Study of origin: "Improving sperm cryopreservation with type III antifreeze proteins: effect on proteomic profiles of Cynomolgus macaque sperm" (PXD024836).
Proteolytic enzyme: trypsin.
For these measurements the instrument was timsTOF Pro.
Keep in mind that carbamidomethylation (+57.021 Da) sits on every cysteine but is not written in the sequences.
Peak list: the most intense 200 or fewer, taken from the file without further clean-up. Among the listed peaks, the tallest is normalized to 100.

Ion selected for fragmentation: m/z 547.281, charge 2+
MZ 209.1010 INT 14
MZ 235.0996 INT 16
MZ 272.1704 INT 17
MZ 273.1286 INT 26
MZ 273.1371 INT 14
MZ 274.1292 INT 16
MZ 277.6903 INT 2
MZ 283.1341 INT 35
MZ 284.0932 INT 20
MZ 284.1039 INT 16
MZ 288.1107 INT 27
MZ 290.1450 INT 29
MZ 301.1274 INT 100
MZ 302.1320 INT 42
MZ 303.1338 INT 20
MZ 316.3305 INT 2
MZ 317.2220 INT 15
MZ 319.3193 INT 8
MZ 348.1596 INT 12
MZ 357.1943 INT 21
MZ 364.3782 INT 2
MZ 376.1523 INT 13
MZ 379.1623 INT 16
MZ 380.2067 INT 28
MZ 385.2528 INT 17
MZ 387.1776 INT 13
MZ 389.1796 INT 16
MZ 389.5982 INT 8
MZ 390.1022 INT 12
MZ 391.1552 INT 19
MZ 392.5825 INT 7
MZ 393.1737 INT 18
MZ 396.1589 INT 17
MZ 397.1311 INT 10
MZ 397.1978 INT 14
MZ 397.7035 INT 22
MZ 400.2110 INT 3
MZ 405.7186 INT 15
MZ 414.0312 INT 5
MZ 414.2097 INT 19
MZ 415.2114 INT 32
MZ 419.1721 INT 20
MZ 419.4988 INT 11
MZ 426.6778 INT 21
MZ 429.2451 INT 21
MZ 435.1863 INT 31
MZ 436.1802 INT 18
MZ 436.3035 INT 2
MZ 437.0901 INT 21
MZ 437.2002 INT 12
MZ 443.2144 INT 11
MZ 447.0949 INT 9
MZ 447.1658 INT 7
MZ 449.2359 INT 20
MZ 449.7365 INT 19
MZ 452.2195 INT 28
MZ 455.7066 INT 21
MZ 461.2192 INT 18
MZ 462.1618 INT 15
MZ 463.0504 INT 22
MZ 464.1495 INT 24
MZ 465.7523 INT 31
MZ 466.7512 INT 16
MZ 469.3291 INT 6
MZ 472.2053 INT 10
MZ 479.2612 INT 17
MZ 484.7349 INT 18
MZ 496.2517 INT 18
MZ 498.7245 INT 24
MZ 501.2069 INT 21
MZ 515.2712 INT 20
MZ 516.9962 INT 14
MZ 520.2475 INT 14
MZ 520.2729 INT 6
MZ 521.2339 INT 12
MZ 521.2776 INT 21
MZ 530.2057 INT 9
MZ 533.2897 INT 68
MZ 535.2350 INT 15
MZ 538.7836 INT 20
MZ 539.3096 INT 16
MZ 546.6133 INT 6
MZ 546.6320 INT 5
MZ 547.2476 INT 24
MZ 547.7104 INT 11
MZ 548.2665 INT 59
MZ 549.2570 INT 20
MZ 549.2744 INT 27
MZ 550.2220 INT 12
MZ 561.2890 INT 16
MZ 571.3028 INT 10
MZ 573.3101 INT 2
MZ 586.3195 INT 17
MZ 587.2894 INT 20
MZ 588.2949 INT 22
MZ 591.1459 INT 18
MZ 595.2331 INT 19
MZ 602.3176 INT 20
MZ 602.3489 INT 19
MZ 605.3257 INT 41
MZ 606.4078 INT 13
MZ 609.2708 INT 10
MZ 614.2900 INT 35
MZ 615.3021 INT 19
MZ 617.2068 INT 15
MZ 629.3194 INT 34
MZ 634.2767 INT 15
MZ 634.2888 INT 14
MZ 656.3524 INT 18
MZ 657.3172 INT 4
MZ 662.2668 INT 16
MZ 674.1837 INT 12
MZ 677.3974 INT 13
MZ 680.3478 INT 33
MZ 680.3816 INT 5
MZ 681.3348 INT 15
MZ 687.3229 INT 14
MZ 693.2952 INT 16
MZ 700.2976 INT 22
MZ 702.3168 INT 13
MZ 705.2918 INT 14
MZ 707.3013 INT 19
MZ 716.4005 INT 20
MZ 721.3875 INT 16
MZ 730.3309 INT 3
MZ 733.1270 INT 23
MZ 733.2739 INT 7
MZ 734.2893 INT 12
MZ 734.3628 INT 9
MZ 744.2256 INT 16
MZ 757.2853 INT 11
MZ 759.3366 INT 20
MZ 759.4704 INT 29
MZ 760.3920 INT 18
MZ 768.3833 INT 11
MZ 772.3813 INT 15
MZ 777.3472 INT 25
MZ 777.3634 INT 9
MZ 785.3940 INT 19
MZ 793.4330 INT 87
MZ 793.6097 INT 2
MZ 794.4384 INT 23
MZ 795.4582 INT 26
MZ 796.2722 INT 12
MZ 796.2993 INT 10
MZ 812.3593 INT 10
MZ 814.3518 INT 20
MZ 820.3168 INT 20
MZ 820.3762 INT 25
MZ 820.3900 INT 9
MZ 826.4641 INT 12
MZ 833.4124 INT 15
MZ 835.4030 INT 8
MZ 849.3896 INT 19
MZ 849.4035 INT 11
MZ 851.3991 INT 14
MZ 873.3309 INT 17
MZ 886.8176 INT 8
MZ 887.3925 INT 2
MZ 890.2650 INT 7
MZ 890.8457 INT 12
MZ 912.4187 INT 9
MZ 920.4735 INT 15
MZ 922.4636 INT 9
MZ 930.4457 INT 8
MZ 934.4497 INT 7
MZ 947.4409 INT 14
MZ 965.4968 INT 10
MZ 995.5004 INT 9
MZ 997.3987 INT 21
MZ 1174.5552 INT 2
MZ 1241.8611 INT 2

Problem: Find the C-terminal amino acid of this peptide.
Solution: Lysine (K).

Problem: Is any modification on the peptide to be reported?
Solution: No modifications to list.

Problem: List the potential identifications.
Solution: YHLFSEAVK, probability 95%

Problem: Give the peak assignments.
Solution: 301.13 (b2); 793.43 (y7); 533.29 (y5); 302.13 (b2 13C); 680.35 (y6); 435.19 (int(FSEA)); 465.75 (y8++); 777.35 (b6); 794.44 (y7 13C); 303.13 (b2 13C2); 759.34 (b6-H2O); 515.27 (y5-H2O); 414.21 (b3); 389.18 (b6++); 561.29 (b4); 317.22 (y3); 947.44 (b8); 273.14 (a2)